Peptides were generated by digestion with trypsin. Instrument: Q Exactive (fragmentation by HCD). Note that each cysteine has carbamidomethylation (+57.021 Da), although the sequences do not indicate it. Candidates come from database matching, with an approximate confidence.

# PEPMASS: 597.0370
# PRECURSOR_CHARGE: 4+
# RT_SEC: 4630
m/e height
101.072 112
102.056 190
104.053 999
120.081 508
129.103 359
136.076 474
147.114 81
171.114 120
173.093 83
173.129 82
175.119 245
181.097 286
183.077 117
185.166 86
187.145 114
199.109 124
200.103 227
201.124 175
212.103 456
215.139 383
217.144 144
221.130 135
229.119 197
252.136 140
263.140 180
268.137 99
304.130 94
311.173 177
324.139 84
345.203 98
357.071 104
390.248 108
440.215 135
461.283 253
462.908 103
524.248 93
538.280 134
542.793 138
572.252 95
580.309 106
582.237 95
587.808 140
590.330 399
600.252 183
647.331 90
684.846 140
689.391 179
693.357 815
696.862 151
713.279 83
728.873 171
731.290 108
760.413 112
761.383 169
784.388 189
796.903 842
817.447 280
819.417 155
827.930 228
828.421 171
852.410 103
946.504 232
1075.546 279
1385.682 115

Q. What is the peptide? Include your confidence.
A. MGYTFMPTAPNVEEGAVEASKR
Confidence in the match: 0.99
Alternative assignments: -

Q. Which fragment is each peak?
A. 102.056: imm(E); 104.053: imm(M); 120.081: imm(F); 136.076: imm(Y); 171.114: int(AV); 173.093: int(TA); 175.119: y(1); 181.097: int(PT-H2O); 199.109: int(PT); 201.124: int(VE-CO); 212.103: int(PN); 229.119: int(VE); 311.173: int(PNV); 324.139: a(3); 345.203: y(6)²⁺; 390.248: y(3); 440.215: int(PNVE); 461.283: y(4); 538.280: y(10)²⁺; 572.252: a(5); 580.309: int(PTAPNV); 582.237: b(5)-H2O; 587.808: y(11)²⁺; 590.330: y(5); 600.252: b(5); 684.846: y(13)-NH3²⁺; 689.391: y(6); 693.357: y(13)²⁺; 713.279: b(6)-H2O; 728.873: y(14)²⁺; 731.290: b(6); 817.447: y(8); 819.417: y(16)-NH3²⁺; 827.930: y(16)²⁺; 946.504: y(9); 1075.546: y(10); 1385.682: y(13)

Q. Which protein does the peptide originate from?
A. Uncharacterized protein (AXG93_1231s1040, A0A176VRN6), residues 154 to 175; it is shared, with other genes numbering 1.